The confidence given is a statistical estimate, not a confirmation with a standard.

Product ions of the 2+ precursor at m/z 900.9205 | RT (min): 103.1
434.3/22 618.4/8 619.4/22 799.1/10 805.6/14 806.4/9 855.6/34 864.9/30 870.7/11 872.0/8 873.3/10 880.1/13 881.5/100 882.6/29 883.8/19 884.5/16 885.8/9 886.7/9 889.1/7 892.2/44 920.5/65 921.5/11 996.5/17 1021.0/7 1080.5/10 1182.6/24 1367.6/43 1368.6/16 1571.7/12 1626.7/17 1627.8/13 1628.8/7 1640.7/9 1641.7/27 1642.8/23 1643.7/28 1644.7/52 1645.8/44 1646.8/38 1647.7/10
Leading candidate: [TMTpro]-EGQWDC[Carbamidomethyl]SSC[Carbamidomethyl]LVR
Reliability: high, 99%
PTMs: a TMTpro tag on the N-terminus, carbamidomethylation on C6 and carbamidomethylation on C9
Molecular formula: C68[13C]7H118N20[15N]2O25S2
Calculated mass: 1799.8255 Da
Precursor mass error: +0.5 ppm
Intensity explained: 51%
Bond coverage: 6 of 11
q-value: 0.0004
Protein match: E3 SUMO-protein ligase RanBP2 (RANBP2, P49792)
Position in protein: 1544-1555
Fragment matches: 434.3 -> b1; 619.4 -> b3; 805.6 -> b4; 806.4 -> b4 13C; 881.5 -> y7; 882.6 -> y7 13C; 892.2 -> parent-18^2; 920.5 -> b5; 921.5 -> b5 13C; 996.5 -> y8; 1080.5 -> b6; 1182.6 -> y9; 1367.6 -> y11; 1368.6 -> y11 13C; 1626.7 -> b11; 1627.8 -> b11 13C

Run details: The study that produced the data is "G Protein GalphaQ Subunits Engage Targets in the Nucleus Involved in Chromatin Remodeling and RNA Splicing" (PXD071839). This sample is of Homo sapiens origin. Conditions of this sample: strain: HEK293A; material: cells; extract: streptavidin pulldown of biotinylated proteins; multiplexed conditions: Galphaq(Q209L)-TurboID, Galphaq(wild type)-TurboID, TurboID-CaaX control. The protein sample was treated with trypsin for digestion. Instrument = Orbitrap Fusion; fragmentation = CID. Fragment masses are of low resolution, good to about 0.5 m/z.